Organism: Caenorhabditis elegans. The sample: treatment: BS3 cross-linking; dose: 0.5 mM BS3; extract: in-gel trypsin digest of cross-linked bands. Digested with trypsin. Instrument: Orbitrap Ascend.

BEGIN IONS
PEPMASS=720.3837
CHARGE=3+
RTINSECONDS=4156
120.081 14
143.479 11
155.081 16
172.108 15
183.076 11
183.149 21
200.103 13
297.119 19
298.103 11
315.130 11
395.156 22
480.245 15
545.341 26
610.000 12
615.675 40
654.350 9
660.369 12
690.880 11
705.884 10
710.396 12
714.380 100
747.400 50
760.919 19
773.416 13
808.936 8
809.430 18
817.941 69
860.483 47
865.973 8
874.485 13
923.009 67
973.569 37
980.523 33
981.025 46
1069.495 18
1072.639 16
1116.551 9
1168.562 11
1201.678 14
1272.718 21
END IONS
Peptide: QADPINTFAEVLISDLREK
Estimated probability: 99%
Calculated monoisotopic mass: 2158.1270 Da; Mass error: +1.1 ppm; Share of listed intensity explained: 86%; Backbone bonds with an ion: 14 of 18; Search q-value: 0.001; Source protein: Condensin complex subunit capg-1 (capg-1, G5EFJ4); Protein positions: 449-467; Termini: one end was not made by the enzyme; Stretches of unproven order: Q1-A2, L16-K19
Peak assignments: 545.34: y4, 660.37: y5 +D, 747.40: y6 +S, 860.48: y7 +I, 973.57: y8 +L, 1072.64: y9 +V, 1201.68: y10 +E, 1272.72: y11 +A, 710.40: y12^2 +F, 760.92: y13^2 +T, 817.94: y14^2 +N, 874.49: y15^2 +I, 923.01: y16^2 +P, 615.68: y16^3, 980.52: y17^2 +D, 200.10: b2 +QA, 315.13: b3 +D, 808.94: y14-18^2, 809.43: y14-17^2, 865.97: y15-17^2, 183.08: b2-17, 297.12: b3-18, 298.10: b3-17, 395.16: b4-17, 1069.50: b10-18, 1168.56: b11-18, 172.11: a2, 714.38: parent-18^3, 120.08: imm. F, 981.03: y17^2+i